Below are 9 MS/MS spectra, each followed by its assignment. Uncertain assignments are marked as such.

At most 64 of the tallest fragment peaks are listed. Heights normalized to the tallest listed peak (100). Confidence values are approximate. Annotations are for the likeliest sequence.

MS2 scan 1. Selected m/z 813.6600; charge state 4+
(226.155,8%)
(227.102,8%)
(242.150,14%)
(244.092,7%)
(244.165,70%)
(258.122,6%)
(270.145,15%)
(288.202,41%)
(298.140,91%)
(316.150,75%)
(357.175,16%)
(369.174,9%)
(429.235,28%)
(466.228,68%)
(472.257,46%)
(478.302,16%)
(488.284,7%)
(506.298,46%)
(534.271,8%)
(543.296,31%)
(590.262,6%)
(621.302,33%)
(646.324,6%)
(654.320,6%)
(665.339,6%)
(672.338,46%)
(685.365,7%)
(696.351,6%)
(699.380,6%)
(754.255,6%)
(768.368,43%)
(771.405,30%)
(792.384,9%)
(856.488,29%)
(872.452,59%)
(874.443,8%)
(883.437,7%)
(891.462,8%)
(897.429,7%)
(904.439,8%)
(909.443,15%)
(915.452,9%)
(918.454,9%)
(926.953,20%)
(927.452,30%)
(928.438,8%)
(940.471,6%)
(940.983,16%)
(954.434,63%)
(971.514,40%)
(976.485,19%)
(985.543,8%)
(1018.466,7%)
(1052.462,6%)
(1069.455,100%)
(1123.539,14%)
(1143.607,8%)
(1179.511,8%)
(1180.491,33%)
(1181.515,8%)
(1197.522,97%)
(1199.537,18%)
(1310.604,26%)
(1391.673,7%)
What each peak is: [(288.202, "y2"), (298.140, "internal DSL-H2O"), (316.150, "internal DSL"), (357.175, "internal LQD"), (429.235, "internal DSLL"), (534.271, "y4"), (590.262, "y10-H2O^2+"), (621.302, "y5"), (665.339, "y17^3+"), (768.368, "y6"), (954.434, "y8"), (971.514, "b18^2+"), (1069.455, "y9"), (1179.511, "y10-H2O"), (1180.491, "y10-NH3"), (1197.522, "y10"), (1310.604, "y11")]
Best match: (+43.01)-VNGLTLGGQKC(+57.02)SVIRDSLLQDGEFSMDLR
Confidence in the match: 0.90
Monoisotopic mass: 3250.6074 Da
Share of listed intensity explained: 47%
Protein: Profilin-1 (PFN1, P07737)
Residues whose order the peaks leave open: V1-S12, V13-L18, G22-E23, M26-D27, L28-R29

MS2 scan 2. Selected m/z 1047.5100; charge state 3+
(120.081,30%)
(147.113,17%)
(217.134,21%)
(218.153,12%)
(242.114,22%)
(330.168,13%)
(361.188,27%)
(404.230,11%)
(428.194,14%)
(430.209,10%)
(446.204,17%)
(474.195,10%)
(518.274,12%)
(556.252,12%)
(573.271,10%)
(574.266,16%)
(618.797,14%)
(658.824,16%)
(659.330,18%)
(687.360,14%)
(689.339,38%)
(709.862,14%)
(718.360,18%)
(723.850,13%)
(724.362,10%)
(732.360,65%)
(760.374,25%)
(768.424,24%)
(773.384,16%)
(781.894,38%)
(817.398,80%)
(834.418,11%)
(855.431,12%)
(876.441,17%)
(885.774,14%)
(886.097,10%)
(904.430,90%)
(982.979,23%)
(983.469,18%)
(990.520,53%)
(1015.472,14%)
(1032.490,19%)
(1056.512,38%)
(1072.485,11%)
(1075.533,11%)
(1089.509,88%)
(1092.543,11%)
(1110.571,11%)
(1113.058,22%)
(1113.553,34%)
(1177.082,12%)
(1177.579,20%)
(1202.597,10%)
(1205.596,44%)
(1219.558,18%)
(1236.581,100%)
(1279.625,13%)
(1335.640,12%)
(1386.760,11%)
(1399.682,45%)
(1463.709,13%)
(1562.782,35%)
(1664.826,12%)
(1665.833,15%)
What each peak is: [(120.081, "imm. F"), (147.113, "y1"), (218.153, "y2"), (242.114, "internal SGP"), (361.188, "internal NFV"), (404.230, "y3"), (430.209, "internal PFGQ"), (518.274, "y4"), (573.271, "internal PDNFV"), (618.797, "y12^2+"), (689.339, "y6"), (760.374, "y7"), (817.398, "y8"), (904.430, "y9"), (982.979, "y18^2+"), (1015.472, "y10-NH3"), (1032.490, "y10"), (1056.512, "y19^2+"), (1072.485, "y11-NH3"), (1089.509, "y11"), (1113.058, "y20^2+"), (1113.553, "y20^2+ M+1"), (1177.082, "y21^2+"), (1177.579, "y21^2+ M+1"), (1205.596, "y22^2+"), (1219.558, "y12-NH3"), (1236.581, "y12"), (1335.640, "y13"), (1399.682, "y26^2+")]
Best match: SVRSGPFGQIFRPDNFVFGQSGAGNNWAK
Confidence in the match: 0.90
Monoisotopic mass: 3139.5376 Da
Share of listed intensity explained: 59%
Residues whose order the peaks leave open: S1-R3, S4-F7, R12-F16, G24-N25

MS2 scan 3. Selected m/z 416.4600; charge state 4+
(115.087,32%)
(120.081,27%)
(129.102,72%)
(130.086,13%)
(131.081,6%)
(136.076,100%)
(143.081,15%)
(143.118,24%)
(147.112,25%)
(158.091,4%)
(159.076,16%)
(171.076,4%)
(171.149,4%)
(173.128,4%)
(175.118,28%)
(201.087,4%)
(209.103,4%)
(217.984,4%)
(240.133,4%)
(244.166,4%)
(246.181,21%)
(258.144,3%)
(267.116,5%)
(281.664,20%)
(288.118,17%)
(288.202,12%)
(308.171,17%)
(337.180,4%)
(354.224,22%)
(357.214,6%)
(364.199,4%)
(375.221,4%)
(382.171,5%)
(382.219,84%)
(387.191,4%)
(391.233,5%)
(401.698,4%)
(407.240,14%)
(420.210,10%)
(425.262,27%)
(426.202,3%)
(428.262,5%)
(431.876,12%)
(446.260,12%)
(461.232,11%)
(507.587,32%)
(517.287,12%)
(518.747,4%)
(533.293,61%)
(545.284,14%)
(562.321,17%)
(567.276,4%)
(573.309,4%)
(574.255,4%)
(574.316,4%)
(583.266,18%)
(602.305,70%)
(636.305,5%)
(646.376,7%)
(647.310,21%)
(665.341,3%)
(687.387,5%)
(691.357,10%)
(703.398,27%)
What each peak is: [(115.087, "a1"), (143.081, "b1"), (158.091, "y1-NH3"), (175.118, "y1"), (281.664, "y4^2+"), (288.202, "y2"), (337.180, "y5-H2O^2+"), (401.698, "y6-H2O^2+"), (425.262, "y3"), (431.876, "y10^3+"), (461.232, "y7^2+"), (507.587, "y13^3+"), (518.747, "y8^2+"), (545.284, "y4-NH3"), (562.321, "y4"), (574.255, "y9-H2O^2+"), (583.266, "y9^2+"), (647.310, "y10^2+"), (691.357, "y5")]
Best match: (+43.01)-VGGIKEDTEEHHLR
Confidence in the match: 0.99
Monoisotopic mass: 1661.8121 Da
Share of listed intensity explained: 28%
Residues whose order the peaks leave open: G2-I4, T8-E9

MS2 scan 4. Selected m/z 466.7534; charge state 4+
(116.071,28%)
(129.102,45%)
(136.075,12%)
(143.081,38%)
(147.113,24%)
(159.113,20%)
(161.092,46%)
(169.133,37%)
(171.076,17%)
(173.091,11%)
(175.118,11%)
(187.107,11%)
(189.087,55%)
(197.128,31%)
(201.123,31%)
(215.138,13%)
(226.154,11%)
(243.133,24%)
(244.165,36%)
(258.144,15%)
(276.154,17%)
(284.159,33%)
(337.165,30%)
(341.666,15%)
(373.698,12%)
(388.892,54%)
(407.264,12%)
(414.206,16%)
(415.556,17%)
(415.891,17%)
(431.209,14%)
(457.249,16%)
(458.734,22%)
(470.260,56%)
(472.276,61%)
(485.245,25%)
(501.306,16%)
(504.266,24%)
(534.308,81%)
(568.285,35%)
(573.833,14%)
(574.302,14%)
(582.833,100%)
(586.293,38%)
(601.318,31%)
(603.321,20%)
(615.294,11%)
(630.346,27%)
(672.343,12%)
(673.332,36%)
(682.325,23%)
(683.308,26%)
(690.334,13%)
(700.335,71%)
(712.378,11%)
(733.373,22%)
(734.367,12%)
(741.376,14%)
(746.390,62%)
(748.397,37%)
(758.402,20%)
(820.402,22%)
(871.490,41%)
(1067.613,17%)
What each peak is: [(129.102, "y1-H2O"), (147.113, "y1"), (226.154, "y2-H2O"), (244.165, "y2"), (341.666, "b6-H2O^2+"), (388.892, "y10^3+"), (407.264, "internal PPVI"), (414.206, "b3"), (457.249, "a4"), (470.260, "internal VIQE"), (485.245, "b4"), (501.306, "y4"), (534.308, "y9^2+"), (568.285, "b5-H2O"), (573.833, "y10-H2O^2+"), (582.833, "y10^2+"), (586.293, "b5"), (630.346, "y5"), (672.343, "a6"), (682.325, "b6-H2O"), (683.308, "b6-NH3"), (700.335, "b6"), (741.376, "y6-NH3"), (758.402, "y6"), (871.490, "y7"), (1067.613, "y9")]
Best match: QREATNPPVIQEEKPK
Confidence in the match: 0.99
Monoisotopic mass: 1862.9850 Da
Share of listed intensity explained: 47%
Protein: Protein disulfide-isomerase A3 (PDIA3, P30101)
Residues whose order the peaks leave open: Q1-E3, P8-V9, E13-K14

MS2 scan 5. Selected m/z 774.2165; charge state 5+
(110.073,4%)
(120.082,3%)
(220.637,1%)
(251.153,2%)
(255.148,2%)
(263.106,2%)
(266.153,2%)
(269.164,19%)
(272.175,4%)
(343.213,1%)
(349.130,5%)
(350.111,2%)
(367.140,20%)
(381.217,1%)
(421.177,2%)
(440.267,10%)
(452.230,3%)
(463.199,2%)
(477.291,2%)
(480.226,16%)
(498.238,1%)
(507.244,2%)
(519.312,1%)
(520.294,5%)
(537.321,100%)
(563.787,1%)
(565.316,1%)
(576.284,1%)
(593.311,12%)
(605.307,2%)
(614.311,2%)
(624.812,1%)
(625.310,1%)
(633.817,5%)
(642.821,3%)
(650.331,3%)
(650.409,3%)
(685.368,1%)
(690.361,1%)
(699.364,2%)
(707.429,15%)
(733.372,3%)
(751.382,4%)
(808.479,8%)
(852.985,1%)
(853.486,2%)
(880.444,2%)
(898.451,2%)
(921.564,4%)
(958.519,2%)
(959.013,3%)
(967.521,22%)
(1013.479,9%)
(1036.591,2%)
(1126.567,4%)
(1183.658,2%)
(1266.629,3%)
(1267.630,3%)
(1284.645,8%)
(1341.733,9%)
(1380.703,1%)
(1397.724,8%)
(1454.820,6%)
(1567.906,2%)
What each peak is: [(120.082, "imm. F"), (220.637, "y4^2+"), (255.148, "a3"), (263.106, "internal FD"), (266.153, "internal PPA"), (269.164, "y5^2+"), (272.175, "y2"), (343.213, "y3"), (440.267, "y4"), (477.291, "b5-H2O"), (520.294, "y5-NH3"), (537.321, "y5"), (650.409, "y6"), (707.429, "y7"), (808.479, "y8"), (921.564, "y9"), (967.521, "parent^4+"), (1036.591, "y10"), (1183.658, "y11"), (1341.733, "y24^2+")]
Best match: QPGVLIQ(+0.98)VYEGERAMTKDNNLLGRFDLTGIPPAPR
Confidence in the match: 0.35
Also possible: QPGVLIQVYEGERAMTKDN(+0.98)NLLGRFDLTGIPPAPR (0.20); QPGVLIQVYEGERAMTKDNN(+0.98)LLGRFDLTGIPPAPR (0.20); Q(+0.98)PGVLIQVYEGERAMTKDNNLLGRFDLTGIPPAPR (0.10)
Protein: Heat shock 70 kDa protein 1-like (HSPA1L, P34931)

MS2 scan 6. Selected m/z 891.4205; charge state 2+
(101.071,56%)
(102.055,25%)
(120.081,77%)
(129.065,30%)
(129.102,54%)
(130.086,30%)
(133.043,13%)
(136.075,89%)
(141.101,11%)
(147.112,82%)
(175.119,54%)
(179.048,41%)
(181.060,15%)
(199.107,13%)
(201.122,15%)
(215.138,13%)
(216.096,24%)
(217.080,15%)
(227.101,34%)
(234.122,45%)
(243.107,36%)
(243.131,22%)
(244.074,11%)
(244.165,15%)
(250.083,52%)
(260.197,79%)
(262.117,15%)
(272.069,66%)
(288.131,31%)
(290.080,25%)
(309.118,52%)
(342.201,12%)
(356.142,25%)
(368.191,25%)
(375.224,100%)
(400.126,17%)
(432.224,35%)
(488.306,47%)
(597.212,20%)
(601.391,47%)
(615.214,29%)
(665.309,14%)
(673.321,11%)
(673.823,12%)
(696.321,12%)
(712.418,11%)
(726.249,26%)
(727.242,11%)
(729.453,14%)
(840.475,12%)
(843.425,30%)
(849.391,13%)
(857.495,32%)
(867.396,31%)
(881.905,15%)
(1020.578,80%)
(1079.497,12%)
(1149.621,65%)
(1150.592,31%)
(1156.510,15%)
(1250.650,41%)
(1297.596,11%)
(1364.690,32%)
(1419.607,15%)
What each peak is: [(101.071, "imm. Q"), (102.055, "a1"), (129.102, "y1-H2O"), (130.086, "y1-NH3"), (133.043, "imm. C(cam)"), (136.075, "imm. Y"), (147.112, "y1"), (216.096, "internal NT"), (243.107, "internal QN"), (260.197, "y2"), (272.069, "b2-H2O"), (290.080, "b2"), (342.201, "internal LLD"), (375.224, "y3"), (400.126, "b3-H2O"), (488.306, "y4"), (601.391, "y5"), (615.214, "b5-H2O"), (712.418, "y6-NH3"), (729.453, "y6"), (840.475, "y7-NH3"), (857.495, "y7"), (1020.578, "y8"), (1149.621, "y9"), (1250.650, "y10"), (1364.690, "y11")]
Best match: EC(+57.02)QNTEYQQLLDIK
Confidence in the match: 0.99
Monoisotopic mass: 1780.8302 Da
Share of listed intensity explained: 55%
Protein: Keratin, type I cytoskeletal 10 (KRT10, P13645)
Residues whose order the peaks leave open: E1-C2

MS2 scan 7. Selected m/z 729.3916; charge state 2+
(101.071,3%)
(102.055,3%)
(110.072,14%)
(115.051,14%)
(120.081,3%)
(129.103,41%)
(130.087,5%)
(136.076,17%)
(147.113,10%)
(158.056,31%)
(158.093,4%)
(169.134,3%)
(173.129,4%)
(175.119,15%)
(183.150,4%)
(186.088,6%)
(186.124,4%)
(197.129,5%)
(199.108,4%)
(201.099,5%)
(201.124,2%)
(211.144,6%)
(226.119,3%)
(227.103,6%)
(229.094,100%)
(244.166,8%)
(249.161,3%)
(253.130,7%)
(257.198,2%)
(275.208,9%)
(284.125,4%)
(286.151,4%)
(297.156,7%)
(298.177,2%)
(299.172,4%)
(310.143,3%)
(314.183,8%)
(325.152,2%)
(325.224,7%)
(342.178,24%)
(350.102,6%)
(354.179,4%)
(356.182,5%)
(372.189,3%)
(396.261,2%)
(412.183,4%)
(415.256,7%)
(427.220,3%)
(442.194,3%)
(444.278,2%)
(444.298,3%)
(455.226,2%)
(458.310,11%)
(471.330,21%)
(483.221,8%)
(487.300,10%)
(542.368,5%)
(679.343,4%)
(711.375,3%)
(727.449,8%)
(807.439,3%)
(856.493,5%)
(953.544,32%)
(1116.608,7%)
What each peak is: [(101.071, "imm. Q"), (102.055, "imm. E"), (129.103, "y1-H2O"), (130.087, "y1-NH3"), (136.076, "imm. Y"), (147.113, "y1"), (158.056, "b1"), (158.093, "internal GQ-CO"), (169.134, "internal PV-CO"), (186.088, "internal GQ"), (197.129, "internal PV"), (199.108, "internal PE-CO"), (201.099, "a2"), (227.103, "internal PE"), (229.094, "b2"), (257.198, "y2-H2O"), (275.208, "y2"), (284.125, "internal PEG"), (297.156, "internal QAP"), (314.183, "a3"), (325.152, "b3-NH3"), (325.224, "internal PVK"), (342.178, "b3"), (354.179, "internal GQAP"), (396.261, "internal APVK"), (412.183, "internal PEGQ"), (471.330, "y4"), (483.221, "internal PEGQA"), (542.368, "y5"), (727.449, "y7"), (856.493, "y8"), (953.544, "y9"), (1116.608, "y10")]
Best match: (+43.01)-NALYPEGQAPVKK
Confidence in the match: 0.99
Monoisotopic mass: 1456.7674 Da
Share of listed intensity explained: 71%
Protein: Transgelin-2 (TAGLN2, P37802)
Residues whose order the peaks leave open: G7-Q8, P10-V11

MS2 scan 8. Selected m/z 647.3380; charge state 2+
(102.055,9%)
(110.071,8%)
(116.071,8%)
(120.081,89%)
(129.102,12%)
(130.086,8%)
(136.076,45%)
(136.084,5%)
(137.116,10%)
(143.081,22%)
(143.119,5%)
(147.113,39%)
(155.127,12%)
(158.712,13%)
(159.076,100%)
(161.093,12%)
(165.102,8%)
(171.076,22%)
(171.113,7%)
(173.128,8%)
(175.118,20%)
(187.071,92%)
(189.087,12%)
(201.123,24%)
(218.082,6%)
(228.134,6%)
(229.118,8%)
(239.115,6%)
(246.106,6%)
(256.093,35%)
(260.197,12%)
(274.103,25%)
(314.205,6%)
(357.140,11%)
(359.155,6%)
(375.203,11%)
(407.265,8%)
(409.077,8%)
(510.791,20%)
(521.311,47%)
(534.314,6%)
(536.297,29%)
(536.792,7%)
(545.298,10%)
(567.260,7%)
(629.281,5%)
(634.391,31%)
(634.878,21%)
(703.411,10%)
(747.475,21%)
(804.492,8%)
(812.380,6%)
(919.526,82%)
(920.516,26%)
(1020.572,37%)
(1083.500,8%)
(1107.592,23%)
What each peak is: [(120.081, "imm. F"), (129.102, "y1-H2O"), (130.086, "y1-NH3"), (143.119, "internal GL-CO"), (147.113, "y1"), (159.076, "a2"), (161.093, "internal ST-CO"), (171.076, "internal ST-H2O"), (171.113, "internal GL"), (187.071, "b2"), (189.087, "internal ST"), (228.134, "internal IN"), (246.106, "a3"), (256.093, "b3-H2O"), (260.197, "y2"), (274.103, "b3"), (357.140, "b4-H2O"), (375.203, "internal INF"), (407.265, "y3"), (510.791, "y9^2+"), (521.311, "y4"), (545.298, "y10-H2O^2+"), (634.391, "y5"), (747.475, "y6"), (804.492, "y7"), (919.526, "y8"), (1020.572, "y9"), (1107.592, "y10")]
Best match: DASTN(+0.98)GLINFIK
Confidence in the match: 0.99
Monoisotopic mass: 1292.6612 Da
Share of listed intensity explained: 69%
Protein: Glucose-6-phosphate isomerase (GPI, P06744)
Residues whose order the peaks leave open: D1-A2

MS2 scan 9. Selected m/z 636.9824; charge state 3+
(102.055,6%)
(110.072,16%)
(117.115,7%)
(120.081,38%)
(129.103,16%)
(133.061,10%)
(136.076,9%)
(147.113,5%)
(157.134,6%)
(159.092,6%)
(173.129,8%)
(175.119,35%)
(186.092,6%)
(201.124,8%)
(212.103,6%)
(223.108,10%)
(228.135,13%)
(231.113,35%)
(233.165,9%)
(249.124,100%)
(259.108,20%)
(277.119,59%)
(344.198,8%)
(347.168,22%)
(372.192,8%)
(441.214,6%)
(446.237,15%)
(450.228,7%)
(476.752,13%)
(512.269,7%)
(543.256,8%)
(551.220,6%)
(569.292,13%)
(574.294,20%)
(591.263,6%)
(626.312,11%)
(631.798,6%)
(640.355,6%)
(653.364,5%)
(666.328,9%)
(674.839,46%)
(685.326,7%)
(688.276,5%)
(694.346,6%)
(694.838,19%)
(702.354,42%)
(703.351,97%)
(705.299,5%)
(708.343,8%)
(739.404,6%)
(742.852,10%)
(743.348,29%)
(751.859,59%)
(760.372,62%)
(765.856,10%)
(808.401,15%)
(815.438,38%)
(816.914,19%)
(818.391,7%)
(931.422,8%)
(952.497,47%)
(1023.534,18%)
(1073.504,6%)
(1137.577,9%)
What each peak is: [(102.055, "a1"), (110.072, "imm. H"), (120.081, "imm. F"), (175.119, "y1"), (212.103, "internal PN"), (228.135, "internal IN"), (249.124, "a2"), (259.108, "b2-H2O"), (277.119, "b2"), (347.168, "y3"), (372.192, "b3-H2O"), (446.237, "y4"), (476.752, "y8^2+"), (512.269, "y9^2+"), (543.256, "b5-H2O"), (569.292, "y10^2+"), (574.294, "y5"), (626.312, "y11^2+"), (666.328, "y12-NH3^2+"), (674.839, "y12^2+"), (685.326, "y6-NH3"), (694.346, "y13-H2O^2+"), (694.838, "y13-NH3^2+"), (702.354, "y6"), (703.351, "y13^2+"), (751.859, "y14-NH3^2+"), (760.372, "y14^2+"), (808.401, "y15-NH3^2+"), (815.438, "y7"), (816.914, "y15^2+"), (952.497, "y8"), (1023.534, "y9"), (1137.577, "y10")]
Best match: EFINGPNNAHIQQVGDR
Confidence in the match: 0.99
Monoisotopic mass: 1907.9238 Da
Share of listed intensity explained: 76%
Protein: Clathrin heavy chain 1 (CLTC, Q00610)
Residues whose order the peaks leave open: E1-F2, G15-D16

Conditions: organism=Homo sapiens. Fragmentation method: HCD.